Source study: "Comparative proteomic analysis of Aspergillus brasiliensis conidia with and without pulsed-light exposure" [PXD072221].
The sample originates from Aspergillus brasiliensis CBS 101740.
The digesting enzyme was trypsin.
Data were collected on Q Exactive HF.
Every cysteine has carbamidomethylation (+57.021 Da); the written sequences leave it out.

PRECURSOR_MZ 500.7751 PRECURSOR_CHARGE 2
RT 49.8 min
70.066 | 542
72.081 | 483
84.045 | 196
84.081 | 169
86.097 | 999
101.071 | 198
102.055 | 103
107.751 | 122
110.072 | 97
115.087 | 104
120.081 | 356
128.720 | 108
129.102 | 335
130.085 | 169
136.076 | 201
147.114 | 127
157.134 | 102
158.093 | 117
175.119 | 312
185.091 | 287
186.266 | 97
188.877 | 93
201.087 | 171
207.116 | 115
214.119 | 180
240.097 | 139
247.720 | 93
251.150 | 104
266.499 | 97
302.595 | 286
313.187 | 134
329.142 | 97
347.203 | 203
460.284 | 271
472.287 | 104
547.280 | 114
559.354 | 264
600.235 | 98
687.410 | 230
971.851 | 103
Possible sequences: {"(ac)-AAEQVLATR": 0.99}
Molecular formula: C42H73N13O15 | Theoretical neutral mass: 999.5349 Da | Explained intensity: 46% | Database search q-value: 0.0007 | Organism: Aspergillus brasiliensis | Neutral mass: 999.536 Da | Residues the ladder does not order: A1-A2, A7-T8
Annotation: {"y1": 175.119, "y3": 347.203, "y4": 460.284, "y5": 559.354, "y6": 687.410, "b2": 185.091, "y1-NH3": 158.093, "AEQ internal": 329.142, "immonium V": 72.081, "immonium E-H2O": 84.045, "immonium L/I": 86.097, "immonium Q": 101.071, "immonium E": 102.055}